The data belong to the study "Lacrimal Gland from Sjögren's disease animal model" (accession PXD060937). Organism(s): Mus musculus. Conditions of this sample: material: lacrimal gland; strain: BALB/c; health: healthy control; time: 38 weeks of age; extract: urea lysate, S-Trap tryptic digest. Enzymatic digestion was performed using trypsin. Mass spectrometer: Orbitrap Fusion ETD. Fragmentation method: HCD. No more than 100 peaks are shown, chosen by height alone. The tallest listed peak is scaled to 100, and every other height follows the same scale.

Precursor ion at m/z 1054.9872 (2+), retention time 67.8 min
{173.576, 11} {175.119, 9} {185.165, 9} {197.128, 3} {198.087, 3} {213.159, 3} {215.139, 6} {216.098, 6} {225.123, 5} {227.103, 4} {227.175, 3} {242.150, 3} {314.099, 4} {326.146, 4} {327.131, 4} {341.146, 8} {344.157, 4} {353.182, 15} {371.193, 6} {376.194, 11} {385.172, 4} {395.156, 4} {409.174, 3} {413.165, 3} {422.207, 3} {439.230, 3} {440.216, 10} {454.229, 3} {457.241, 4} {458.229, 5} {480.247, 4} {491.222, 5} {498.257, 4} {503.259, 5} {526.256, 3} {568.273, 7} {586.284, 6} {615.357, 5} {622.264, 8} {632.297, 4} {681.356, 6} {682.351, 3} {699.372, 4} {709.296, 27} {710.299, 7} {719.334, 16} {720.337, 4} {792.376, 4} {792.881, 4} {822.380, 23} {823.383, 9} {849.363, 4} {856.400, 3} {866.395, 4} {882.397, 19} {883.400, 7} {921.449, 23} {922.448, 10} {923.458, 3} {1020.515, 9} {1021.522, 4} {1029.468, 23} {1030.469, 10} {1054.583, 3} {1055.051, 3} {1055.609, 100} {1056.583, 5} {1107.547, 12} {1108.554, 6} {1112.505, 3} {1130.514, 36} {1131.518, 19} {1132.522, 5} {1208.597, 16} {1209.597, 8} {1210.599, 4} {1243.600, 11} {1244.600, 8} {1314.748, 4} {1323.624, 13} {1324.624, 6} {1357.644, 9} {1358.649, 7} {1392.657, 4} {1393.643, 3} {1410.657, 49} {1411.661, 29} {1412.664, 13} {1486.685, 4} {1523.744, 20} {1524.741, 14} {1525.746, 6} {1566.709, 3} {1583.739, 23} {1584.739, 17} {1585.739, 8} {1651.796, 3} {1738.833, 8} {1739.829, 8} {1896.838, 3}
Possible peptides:
1. LVDES(-h2o)PENLTFYSENVDR, 35%
2. LVD(-h2o)ESPENLTFYSENVDR, 35%
3. LVDE(-h2o)SPENLTFYSENVDR, 20%
Protein match: Odorant-binding protein 1a (Obp1a, Q9D3H2)
Position in protein: 97-114
Peak labels for the first candidate: 175.119 is y1, 503.259 is y4, 632.297 is y5, 719.334 is y6, 882.397 is y7, 1029.468 is y8, 1130.514 is y9, 1243.600 is y10, 1357.644 is y11, 1486.685 is y12, 1583.739 is y13, 792.376 is y13^2, 1896.838 is y16, 213.159 is b2, 526.256 is b5, 866.395 is b8, 1112.505 is y9-H2O, 1566.709 is y13-NH3, 849.363 is b8-NH3, 185.165 is a2, 498.257 is a5, 314.099 is internal DES(-h2o), 341.146 is internal PEN, 413.165 is internal VDES(-h2o), 454.229 is internal PENL, 458.229 is internal ENLT, 720.337 is y6 M+1, 792.881 is y13^2 M+1, 883.400 is y7 M+1, 1030.469 is y8 M+1, 1131.518 is y9 M+1, 1132.522 is y9 M+2, 1244.600 is y10 M+1, 1358.649 is y11 M+1, 1584.739 is y13 M+1, 1585.739 is y13 M+2